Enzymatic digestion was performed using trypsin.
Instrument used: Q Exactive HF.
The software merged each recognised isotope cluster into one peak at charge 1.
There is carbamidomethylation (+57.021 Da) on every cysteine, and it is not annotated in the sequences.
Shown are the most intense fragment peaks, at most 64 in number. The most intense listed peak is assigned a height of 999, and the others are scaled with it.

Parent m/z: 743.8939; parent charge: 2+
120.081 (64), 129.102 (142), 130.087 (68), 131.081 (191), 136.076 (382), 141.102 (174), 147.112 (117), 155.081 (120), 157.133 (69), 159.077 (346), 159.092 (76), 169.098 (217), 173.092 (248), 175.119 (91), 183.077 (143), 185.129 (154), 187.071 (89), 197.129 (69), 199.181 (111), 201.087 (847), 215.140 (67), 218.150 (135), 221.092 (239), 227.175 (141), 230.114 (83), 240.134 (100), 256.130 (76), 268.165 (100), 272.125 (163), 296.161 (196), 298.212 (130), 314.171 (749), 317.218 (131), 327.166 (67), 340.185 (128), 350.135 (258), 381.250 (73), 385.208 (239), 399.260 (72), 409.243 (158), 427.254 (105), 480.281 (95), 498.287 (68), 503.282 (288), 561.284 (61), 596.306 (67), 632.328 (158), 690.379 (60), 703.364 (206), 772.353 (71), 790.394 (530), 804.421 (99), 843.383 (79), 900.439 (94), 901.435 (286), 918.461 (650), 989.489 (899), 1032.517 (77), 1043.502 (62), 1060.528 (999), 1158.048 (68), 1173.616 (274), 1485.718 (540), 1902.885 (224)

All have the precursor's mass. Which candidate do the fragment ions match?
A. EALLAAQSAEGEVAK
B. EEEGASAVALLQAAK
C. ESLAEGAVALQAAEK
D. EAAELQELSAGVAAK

Candidate A: EALLAAQSAEGEVAK. The counts of b and y ions that match are 15 for A, 2 for B, 1 for C and 4 for D.

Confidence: almost certain, 99%
Peak labels:
- y1-H2O, 129.102
- y1-NH3, 130.087
- SA-CO internal, 131.081
- y1, 147.112
- AL-CO internal, 157.133
- SA internal, 159.077
- a2, 173.092
- b2-H2O, 183.077
- AL internal, 185.129
- EG internal, 187.071
- LL-CO internal, 199.181
- b2, 201.087
- y2, 218.150
- LL internal, 227.175
- b3-H2O, 296.161
- ALL internal, 298.212
- b3, 314.171
- y3, 317.218
- a4, 399.260
- b4-H2O, 409.243
- b4, 427.254
- b5-H2O, 480.281
- b5, 498.287
- y5, 503.282
- y6, 632.328
- y7, 703.364
- y8, 790.394
- y9-H2O, 900.439
- y9, 918.461
- y10, 989.489
- y11-NH3, 1043.502
- y11, 1060.528
- y12, 1173.616